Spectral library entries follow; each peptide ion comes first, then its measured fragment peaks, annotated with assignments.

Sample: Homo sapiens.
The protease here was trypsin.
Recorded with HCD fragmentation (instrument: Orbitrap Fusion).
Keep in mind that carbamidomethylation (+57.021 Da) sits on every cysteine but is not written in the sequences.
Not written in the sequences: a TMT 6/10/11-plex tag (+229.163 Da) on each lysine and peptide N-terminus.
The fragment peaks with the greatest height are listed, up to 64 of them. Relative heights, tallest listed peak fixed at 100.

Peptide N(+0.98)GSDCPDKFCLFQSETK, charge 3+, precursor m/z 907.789
100.902	7
173.452	9
173.461	46
230.170	38 cleaved tag
248.181	14
273.213	9
287.098	9
345.197	61 b1
376.276	9 y1
393.699	7
477.324	12 y2
553.325	12
582.263	11
591.267	33
604.276	25 b4
606.368	7 y3
609.867	8
647.810	13
659.402	13
665.348	17
683.330	19
693.396	14 y4
765.442	7
766.392	19
769.366	9
774.445	20
786.393	100
806.879	7
820.877	11 b10^2
834.484	9
843.415	7
873.486	32 y10^2
877.422	10 b11^2
887.441	48
895.436	19
902.116	19 prec-NH3^3
949.516	9
950.961	8 b12^2
951.454	10
968.524	18 y6
976.390	25 b7
979.526	8 y12^2
1000.527	33
1015.488	9
1059.538	18 y13^2
1078.560	12
1081.615	8 y7
1123.527	8
1129.568	41
1181.069	8
1181.528	60
1189.081	38 y16^2
1228.640	22
1241.637	10 y8
1246.595	12
1274.610	14
1282.117	11
1282.612	30
1294.608	14
1341.735	7
1365.648	33
1412.754	10
1478.739	12
1928.808	8
Probability: 0.99

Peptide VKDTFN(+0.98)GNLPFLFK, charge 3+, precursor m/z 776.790
120.081	3 imm F
173.459	10
217.133	11 int PF-CO
230.170	16 cleaved tag
245.128	12 int PF
329.237	2 b1
358.212	6 int LPF
376.276	25 y1
401.265	21 b3^2
440.778	9 y5^2
451.788	3 b4^2
463.308	2
511.327	3
523.344	40 y2
525.318	3 b5^2
534.333	3
564.277	4
582.338	3
582.837	45 b6^2
611.348	12 b7^2
636.429	33 y3
644.398	2
645.861	2
646.358	3
654.372	22
659.364	5 b8-H2O^2
667.869	6
668.370	100 b8^2
692.915	3
693.415	4
702.401	4
702.903	4
710.914	21
716.403	3 b9-NH3^2
724.411	3
724.912	47 b9^2
749.457	3
770.788	2 prec-H2O^3
771.117	9 prec-NH3^3
771.452	14 prec-NH3^3 M+1
773.441	4 b10^2
783.498	24 y4
801.524	5 b3
832.973	3
846.972	8 b11^2
879.547	3
880.550	99 y5
903.512	2 b12^2
904.012	3 b12^2 M+1
991.367	2
993.636	4 y6
1007.542	2
1010.545	2
1049.640	2 b5
1077.609	3
1085.623	4
1086.120	12
1164.688	16 prec^2
1222.695	2
1279.727	2 y9
1307.739	4 a8
1335.732	20 b8
1420.820	6 a9
1448.816	12 b9
Probability: 0.99

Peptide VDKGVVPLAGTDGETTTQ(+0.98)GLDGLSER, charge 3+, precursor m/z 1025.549
138.055	6
149.535	6
149.541	5
149.548	18
149.555	6
149.562	7
149.568	4
173.455	8
175.119	12 y1
183.149	7 int PL-CO
204.086	5
211.144	7 int PL
230.170	16 cleaved tag
248.180	4
329.239	5 b1
391.193	6 y3
429.775	5 b4^2
444.265	14 b2
465.313	28
478.812	5
479.310	47 b5^2
514.847	22
528.342	6
528.844	100 b6^2
561.299	64 y5
577.370	13 b7^2
619.916	8
633.913	43 b8^2
669.432	31 b9^2
676.326	8 y6
697.943	18 b10^2
726.460	5
748.465	9 b11^2
805.980	34 b12^2
846.432	28 y8
858.542	7 b4
899.011	9 b14^2
929.617	11 a5
957.613	32 b5
961.514	6
975.474	11 y9
1009.977	9 y20^2
1019.543	13 prec-H2O^3
1028.689	9 a6
1055.681	5
1056.682	58 b6
1076.519	16 y10
1123.146	7
1174.647	4
1175.152	7
1177.567	15 y11
1257.669	6 b21^2
1266.822	8 b8
1278.616	18 y12
1316.687	5
1337.846	6 b9
1394.874	4 b10
1407.660	7 y13
1459.247	7
1464.681	49 y14
1579.709	19 y15
1680.755	6 y16
1737.777	18 y17
1808.817	11 y18
Probability: 0.99

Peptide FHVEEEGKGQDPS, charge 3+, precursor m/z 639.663
110.071	21 imm H
173.453	29
173.463	39
175.119	11
203.103	74 y2
230.170	45 cleaved tag
243.655	10
248.180	42
257.653	11 b2^2
307.187	10 b3^2
318.131	12 y3
357.713	7
371.708	29 b4^2
376.275	24
377.239	12 b1
436.228	24 b5^2
472.264	13
486.305	8 a2
496.947	7
500.752	15 b6^2
514.297	75 b2
533.466	7
566.299	9
566.626	15
572.298	24
576.303	18
588.030	11
596.360	7
609.675	9
613.368	20 b3
617.844	13
617.893	100
618.348	13
621.872	7
623.029	7
625.748	13
630.832	16
630.885	27
658.376	7 int KGQD
673.809	8
707.894	15 b8^2
715.388	22
716.401	7
736.409	9 b9^2
742.408	12 b4
747.425	9
786.437	14
789.437	7
800.435	25 b10^2
844.439	10
849.440	8 b11-NH3^2
857.943	77 b11^2
871.455	8 b5
882.006	10
917.487	17 y7
973.484	13
1077.662	7
1079.664	7
1102.531	11
1120.663	14
1122.666	8
1123.670	12
1561.792	7
1928.432	7
Probability: 0.99